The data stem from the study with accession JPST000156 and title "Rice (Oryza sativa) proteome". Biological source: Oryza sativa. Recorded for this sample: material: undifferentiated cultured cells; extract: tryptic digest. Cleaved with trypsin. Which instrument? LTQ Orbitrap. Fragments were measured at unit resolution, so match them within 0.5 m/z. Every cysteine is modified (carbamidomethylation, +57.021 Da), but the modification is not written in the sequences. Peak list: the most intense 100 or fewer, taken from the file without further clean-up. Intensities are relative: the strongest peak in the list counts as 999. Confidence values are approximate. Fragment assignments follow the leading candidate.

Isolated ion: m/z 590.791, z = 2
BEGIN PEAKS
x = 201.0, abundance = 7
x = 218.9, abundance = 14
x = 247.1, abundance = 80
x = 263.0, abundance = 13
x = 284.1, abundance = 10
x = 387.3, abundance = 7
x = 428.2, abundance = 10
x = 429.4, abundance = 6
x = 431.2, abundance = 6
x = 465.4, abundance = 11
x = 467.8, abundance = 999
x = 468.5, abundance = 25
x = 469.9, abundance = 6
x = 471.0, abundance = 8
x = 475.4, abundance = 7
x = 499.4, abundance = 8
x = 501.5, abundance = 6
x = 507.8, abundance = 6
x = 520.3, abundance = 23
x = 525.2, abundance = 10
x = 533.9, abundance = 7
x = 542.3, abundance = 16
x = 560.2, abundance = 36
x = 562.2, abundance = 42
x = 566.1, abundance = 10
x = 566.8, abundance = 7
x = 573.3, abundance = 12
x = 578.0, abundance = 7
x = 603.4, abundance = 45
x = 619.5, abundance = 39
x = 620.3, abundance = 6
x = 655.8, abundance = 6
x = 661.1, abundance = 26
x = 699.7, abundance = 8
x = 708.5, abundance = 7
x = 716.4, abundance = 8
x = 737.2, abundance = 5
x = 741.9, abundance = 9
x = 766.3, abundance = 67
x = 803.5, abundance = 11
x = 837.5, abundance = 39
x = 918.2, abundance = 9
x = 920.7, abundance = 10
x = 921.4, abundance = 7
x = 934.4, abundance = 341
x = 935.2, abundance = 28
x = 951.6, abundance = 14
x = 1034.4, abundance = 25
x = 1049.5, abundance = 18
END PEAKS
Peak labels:
247.1 b2
467.8 y8++
520.3 y4
562.2 b5
619.5 y5
620.3 y5 isotope
661.1 b6
766.3 y6
837.5 y7
934.4 y8
935.2 y8 isotope
1034.4 b9
Ranked matches:
1. MDPAFVEMLK (99%)
Mods: none
Formula: C53H85N11O15S2
Calculated monoisotopic mass: 1179.5668 Da
Explained intensity: 81%
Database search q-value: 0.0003
Neutral mass: 1179.567 Da
Order not shown by the fragments: M1-D2, E7-L9